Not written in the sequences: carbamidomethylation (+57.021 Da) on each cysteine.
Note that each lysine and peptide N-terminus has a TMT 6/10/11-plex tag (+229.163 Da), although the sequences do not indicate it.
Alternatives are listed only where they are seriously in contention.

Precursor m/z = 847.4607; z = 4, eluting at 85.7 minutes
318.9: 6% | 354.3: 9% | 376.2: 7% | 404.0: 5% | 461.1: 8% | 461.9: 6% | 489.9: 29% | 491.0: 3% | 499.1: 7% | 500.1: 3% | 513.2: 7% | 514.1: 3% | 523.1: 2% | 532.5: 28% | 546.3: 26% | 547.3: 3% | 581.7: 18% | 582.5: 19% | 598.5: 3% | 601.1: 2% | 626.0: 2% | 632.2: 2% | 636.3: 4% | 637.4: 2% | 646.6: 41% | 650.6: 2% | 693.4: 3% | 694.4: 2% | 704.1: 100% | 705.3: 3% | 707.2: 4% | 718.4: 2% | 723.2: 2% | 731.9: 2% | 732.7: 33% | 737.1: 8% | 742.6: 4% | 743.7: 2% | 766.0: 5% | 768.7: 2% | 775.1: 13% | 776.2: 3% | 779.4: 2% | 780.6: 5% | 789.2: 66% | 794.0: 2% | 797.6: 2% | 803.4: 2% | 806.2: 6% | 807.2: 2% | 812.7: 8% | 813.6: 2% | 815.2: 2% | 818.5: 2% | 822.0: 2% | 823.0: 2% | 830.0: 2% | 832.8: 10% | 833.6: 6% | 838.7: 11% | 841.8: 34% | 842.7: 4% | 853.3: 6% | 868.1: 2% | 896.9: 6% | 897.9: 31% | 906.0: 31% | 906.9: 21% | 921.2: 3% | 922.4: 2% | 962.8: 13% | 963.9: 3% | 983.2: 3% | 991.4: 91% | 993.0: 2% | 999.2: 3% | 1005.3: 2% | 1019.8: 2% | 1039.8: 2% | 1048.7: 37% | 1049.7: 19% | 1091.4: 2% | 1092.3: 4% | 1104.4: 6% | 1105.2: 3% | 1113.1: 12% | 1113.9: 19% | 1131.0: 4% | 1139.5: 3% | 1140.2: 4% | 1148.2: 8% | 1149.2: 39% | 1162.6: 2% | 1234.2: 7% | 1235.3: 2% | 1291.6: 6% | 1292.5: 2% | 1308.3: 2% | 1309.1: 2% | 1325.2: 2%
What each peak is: y1 at 376.2; y2 at 513.2; y11^2 at 737.1; y13^2 at 841.8; y14^2 at 906.0; y15^2 at 962.8; y16^2 at 991.4; y17^2 at 1048.7; y18^2 at 1113.1; b5^2 at 354.3; b7^2 at 461.1; b8^2 at 489.9; b9^2 at 546.3; b10 at 1162.6; b10^2 at 581.7; b11^2 at 646.6; b12^2 at 704.1; b13^2 at 732.7; b14^2 at 789.2; y2 iso1 at 514.1
Candidates, best first: {"AVVHAVDGIAEN(+0.98)GIQPLSSSEVDELIHK": 0.95}
Modifications: deamidation on N12
Calculated mass: 3385.8135 Da
Precursor error: +0.1 ppm
Share of listed intensity explained: 57%
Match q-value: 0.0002
Order not fixed by the main ion series: A1-A5, V6-D7, P16-L17, S18-I26

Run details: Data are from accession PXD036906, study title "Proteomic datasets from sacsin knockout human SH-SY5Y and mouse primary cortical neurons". This sample is of Mus musculus origin. The protein sample was treated with trypsin for digestion. Ion dissociation was performed by CID. Fragment masses are of low resolution, good to about 0.5 m/z.